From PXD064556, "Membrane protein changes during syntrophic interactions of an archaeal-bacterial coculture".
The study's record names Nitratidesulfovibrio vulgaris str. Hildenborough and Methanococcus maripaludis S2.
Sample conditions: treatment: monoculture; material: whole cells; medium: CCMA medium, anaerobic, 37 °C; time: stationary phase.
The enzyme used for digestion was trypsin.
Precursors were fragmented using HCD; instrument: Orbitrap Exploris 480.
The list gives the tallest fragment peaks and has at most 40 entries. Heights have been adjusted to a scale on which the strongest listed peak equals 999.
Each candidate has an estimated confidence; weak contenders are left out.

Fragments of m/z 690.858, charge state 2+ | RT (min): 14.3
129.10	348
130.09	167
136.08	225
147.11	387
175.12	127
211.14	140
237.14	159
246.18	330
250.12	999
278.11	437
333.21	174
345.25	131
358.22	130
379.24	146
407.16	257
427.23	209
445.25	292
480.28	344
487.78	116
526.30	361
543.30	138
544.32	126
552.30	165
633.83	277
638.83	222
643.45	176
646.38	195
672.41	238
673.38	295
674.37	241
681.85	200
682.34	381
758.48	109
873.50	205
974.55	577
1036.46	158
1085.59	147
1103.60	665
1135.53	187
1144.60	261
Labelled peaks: 129.10 = y1-H2O, 130.09 = y1-NH3, 136.08 = Y immonium, 147.11 = y1, 246.18 = y2, 250.12 = a2, 278.11 = b2, 345.25 = y3, 407.16 = b3, 487.78 = y9 2+, 543.30 = y10-H2O 2+, 552.30 = y10 2+, 633.83 = y11 2+, 643.45 = y6, 681.85 = p-H2O 2+, 682.34 = p-NH3 2+, 758.48 = y7, 873.50 = y8, 974.55 = y9, 1036.46 = b9, 1085.59 = y10-H2O, 1103.60 = y10, 1135.53 = b10
Proposed peptides:
  NYETDDKGIVVK, almost certain
Modifications: none
Molecular formula: C60H97N15O22
Calculated mass: 1379.6933 Da
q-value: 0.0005
Species: Methanococcus maripaludis
Specificity: one end was not made by the enzyme
Stretches of unproven order: K7-I9